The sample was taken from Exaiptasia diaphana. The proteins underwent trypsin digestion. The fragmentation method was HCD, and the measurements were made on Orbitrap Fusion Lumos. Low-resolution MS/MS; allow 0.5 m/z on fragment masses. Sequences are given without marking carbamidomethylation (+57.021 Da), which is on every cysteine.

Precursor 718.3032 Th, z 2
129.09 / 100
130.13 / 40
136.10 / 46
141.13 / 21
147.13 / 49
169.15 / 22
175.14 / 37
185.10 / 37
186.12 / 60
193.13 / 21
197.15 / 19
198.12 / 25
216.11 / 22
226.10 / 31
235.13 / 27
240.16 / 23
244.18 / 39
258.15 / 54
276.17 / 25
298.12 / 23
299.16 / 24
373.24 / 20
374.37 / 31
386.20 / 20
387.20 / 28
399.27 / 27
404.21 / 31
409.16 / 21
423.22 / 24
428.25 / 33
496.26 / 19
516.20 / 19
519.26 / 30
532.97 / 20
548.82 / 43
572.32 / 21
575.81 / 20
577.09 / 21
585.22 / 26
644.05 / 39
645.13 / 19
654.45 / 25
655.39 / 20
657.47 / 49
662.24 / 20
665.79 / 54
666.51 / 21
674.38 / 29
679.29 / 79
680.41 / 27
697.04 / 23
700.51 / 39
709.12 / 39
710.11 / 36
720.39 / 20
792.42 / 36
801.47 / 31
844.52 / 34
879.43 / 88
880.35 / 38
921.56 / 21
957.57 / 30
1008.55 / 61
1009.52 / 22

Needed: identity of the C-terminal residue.
Lysine, K.

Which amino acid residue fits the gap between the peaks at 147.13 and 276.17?
The step is 129.04; glutamate (E) has residue mass 129.04 and matches it.

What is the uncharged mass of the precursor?
1434.592 Da, i.e. (m/z − 1.00728) × 2.

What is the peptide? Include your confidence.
{"(+42.01)-AANEESICDQEK": "99%"}

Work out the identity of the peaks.
- 147.13: y1
- 276.17: y2
- 404.21: y3
- 519.26: y4
- 679.29: y5
- 792.42: y6
- 879.43: y7
- 1008.55: y8
- 185.10: b2
- 299.16: b3
- 428.25: b4
- 129.09: y1-H2O
- 386.20: y3-H2O
- 387.20: y3-NH3
- 662.24: y5-NH3
- 709.12: p-H2O(2+)
- 680.41: y5 isotope
- 880.35: y7 isotope
- 1009.52: y8 isotope

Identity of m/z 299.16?
Peak m/z 299.16 -> b3: the first 3 residues (AAN), charge 1+.

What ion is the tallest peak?
That's y1-H2O at m/z 129.09, in other words the last residue (K), charge 1+ after loss of water.

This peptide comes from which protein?
adenine phosphoribosyltransferase (A0A913X2D5), residues 2 to 13.